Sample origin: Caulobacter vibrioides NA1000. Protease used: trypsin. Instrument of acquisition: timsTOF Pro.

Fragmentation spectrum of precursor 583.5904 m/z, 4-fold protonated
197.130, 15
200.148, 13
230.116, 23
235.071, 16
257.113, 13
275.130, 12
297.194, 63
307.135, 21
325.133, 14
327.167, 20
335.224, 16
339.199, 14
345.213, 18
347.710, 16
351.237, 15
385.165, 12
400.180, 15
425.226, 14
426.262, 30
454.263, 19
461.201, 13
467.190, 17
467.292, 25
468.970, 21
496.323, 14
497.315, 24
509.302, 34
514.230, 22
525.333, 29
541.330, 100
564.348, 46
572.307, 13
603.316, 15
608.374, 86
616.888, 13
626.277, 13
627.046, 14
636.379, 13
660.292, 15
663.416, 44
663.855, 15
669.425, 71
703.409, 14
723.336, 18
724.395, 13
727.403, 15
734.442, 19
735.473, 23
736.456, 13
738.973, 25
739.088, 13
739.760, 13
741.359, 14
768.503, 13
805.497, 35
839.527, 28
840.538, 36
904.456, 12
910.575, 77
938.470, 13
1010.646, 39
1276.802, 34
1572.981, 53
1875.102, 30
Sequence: VQTQGSSAPAKPAVVAAVKPVTPK (probable, 90%)
Formula: C104H179N29O31
Calculated monoisotopic mass: 2330.3322 Da
Backbone bonds with an ion: 10 of 23
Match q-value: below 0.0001
Protein match: Stalk-specific protein X (stpX, A0A0H3C927)
Protein's organism: Caulobacter vibrioides
Order not shown by the fragments: V1-Q4, G5-A8, P9-A10, P12-V15, P20-V21, T22-K24
Labelled peaks:
internal-PAK: 297.194
internal-SAPA: 327.167
y6++: 335.224
y3+: 345.213
y14+++: 468.970
y10-H2O++: 496.323
y5+: 541.330
internal-PAKPAV: 564.348
b13-H2O++: 603.316
y6+: 669.425
b8-H2O+: 741.359
y7+: 768.503
y8+: 839.527
y9+: 910.575
y13+: 1276.802
y16+: 1572.981
y20+: 1875.102